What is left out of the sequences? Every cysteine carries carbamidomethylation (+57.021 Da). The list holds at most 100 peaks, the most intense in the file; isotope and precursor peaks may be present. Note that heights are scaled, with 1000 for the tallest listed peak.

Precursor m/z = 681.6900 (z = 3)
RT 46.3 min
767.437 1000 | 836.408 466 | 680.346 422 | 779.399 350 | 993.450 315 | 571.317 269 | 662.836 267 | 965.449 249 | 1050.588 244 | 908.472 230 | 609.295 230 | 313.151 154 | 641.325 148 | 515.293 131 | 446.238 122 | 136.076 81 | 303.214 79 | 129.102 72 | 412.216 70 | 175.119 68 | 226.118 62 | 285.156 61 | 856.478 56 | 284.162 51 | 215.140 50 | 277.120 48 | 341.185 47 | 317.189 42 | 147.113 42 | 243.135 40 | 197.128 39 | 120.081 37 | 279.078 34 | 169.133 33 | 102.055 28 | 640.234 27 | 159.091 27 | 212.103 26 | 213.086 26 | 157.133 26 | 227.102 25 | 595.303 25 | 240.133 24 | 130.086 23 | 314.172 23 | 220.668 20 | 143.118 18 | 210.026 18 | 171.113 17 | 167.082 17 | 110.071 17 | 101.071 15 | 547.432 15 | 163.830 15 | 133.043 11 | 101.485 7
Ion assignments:
175.119  y1 +R
571.317  y5
767.437  y7 +PV
1050.588  y10 +PSV
102.055  immonium E
120.081  immonium F
136.076  immonium Y
Putative peptide: KYVDPNFEPSVPVPEVAR
Estimated confidence: 0.60
Measured neutral mass: 2042.048 Da

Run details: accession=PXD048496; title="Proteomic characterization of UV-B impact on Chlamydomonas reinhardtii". Material from Chlamydomonas reinhardtii was analysed. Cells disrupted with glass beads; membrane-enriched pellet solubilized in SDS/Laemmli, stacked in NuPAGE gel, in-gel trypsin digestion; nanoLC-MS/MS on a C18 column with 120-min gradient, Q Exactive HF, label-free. Protease: trypsin. These spectra were measured on Q Exactive HF.